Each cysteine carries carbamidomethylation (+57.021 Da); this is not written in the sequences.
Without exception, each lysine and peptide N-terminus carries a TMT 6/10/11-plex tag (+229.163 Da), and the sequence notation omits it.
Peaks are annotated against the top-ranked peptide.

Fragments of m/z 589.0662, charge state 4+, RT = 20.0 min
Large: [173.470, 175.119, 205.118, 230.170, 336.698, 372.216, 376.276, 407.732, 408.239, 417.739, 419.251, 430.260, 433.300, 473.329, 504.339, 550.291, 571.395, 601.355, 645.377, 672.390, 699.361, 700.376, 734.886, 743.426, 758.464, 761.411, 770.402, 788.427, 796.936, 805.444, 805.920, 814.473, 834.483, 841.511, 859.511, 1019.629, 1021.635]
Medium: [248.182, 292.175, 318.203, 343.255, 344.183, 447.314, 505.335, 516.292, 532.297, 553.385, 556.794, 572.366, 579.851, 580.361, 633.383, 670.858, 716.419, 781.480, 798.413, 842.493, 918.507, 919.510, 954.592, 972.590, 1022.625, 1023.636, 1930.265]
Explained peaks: none
Putative IDs: no peptide assigned
Observed mass: 2352.236 Da

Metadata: This one is from Chlamydomonas reinhardtii. Recorded for this sample: material: extracellular vesicles from culture medium. The proteins had been digested by trypsin. Mass spectrometer: Orbitrap Fusion. Fragmentation method: HCD.